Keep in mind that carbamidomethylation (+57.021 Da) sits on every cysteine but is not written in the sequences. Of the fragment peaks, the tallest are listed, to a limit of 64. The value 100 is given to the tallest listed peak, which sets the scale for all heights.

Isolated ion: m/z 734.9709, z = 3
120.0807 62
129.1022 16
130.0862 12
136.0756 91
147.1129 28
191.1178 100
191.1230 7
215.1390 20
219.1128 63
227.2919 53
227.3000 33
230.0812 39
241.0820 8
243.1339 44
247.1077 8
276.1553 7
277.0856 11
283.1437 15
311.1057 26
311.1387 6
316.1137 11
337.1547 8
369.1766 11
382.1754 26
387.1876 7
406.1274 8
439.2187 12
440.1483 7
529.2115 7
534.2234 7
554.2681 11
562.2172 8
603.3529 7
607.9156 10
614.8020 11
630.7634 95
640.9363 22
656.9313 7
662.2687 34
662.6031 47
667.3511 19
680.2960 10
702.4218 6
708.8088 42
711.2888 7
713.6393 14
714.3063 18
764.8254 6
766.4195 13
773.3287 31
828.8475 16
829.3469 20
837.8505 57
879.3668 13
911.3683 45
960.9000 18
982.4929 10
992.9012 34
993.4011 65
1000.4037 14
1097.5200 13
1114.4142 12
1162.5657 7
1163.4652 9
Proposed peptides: no reliable match

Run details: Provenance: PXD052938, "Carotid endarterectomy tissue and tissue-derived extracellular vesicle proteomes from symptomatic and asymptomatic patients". The sample material stems from Homo sapiens. enzyme=trypsin. Setup: Orbitrap Exploris 480, HCD.